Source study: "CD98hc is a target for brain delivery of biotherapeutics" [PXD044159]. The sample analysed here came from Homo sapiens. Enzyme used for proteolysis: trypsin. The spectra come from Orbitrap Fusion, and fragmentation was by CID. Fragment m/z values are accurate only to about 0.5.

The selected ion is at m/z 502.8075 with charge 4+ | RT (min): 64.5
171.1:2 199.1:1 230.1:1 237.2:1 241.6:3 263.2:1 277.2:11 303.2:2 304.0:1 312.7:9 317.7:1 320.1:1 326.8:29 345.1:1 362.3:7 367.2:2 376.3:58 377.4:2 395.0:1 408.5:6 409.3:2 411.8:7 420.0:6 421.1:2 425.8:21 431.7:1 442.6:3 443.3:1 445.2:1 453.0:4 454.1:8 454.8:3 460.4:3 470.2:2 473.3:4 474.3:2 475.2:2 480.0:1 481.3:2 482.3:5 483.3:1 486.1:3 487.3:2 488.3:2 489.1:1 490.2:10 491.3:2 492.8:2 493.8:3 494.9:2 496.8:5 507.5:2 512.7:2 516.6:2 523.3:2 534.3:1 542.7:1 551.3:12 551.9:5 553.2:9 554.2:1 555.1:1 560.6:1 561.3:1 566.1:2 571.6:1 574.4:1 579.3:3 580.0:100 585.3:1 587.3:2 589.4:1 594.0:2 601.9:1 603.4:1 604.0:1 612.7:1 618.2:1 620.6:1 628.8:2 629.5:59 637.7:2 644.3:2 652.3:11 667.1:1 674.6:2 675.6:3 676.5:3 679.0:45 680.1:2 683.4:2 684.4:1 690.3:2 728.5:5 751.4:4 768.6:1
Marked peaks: y1 +K[+229.1629] (376.3); y2 +P (473.3); y4 +PL (683.4); y7 2+ +VYR (551.3); y8 2+ +G (580.0); y9 2+ +V (629.5); y10 2+ +V (679.0); y11 2+ +V (728.5); b2 +[+229.1629]-DH (482.3); b2 2+ (241.6); b3 +A (553.2); b3 2+ (277.2); b4 +V (652.3); b4 2+ (326.8); b5 +V (751.4); b6 2+ +V (425.8); y1 13C (377.4); y2 13C (474.3); b2 13C (483.3); b3 13C (554.2); y4 13C (684.4)
Peptide call: [+229.1629]-DHAVVVGVYRPLPK[+229.1629] (confidence 99%)
Formula: C88[13C]8H156N22[15N]2O22; Calculated monoisotopic mass: 2007.2035 Da; Error: -1.3 ppm; Intensity explained: 69%; Cleavages seen: 9 of 13; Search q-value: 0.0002; Protein match: RNA 2'-O-methyltransferase FBLL1 (FBLL1, A6NHQ2); Protein positions: 317-330; Residues whose order the peaks leave open: D1-H2, V8-R10, P11-L12